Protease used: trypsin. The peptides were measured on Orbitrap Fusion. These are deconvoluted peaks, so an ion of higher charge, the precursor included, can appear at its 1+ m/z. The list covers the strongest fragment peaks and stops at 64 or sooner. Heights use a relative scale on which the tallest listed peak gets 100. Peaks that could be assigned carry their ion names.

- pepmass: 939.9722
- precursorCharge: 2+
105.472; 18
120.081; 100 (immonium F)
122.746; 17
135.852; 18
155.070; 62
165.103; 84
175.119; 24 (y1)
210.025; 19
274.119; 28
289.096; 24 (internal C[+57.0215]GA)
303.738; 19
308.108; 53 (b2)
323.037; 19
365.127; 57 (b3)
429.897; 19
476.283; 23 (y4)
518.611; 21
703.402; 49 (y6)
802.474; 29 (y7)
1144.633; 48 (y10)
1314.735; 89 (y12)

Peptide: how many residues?
Number of residues: 17.

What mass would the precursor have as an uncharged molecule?
Neutral mass = 2 × (m/z − 1.00728) = 1877.930 Da.

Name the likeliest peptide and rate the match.
#1 FC[+57.0215]GAEGLENVVNLSTLR (confidence 99%)

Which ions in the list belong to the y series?
y1, y4, y6, y7, y10 and y12.

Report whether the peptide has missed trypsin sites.
No missed sites.

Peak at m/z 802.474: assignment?
m/z 802.474 = y7; the last 7 residues (VNLSTLR), charge 1+.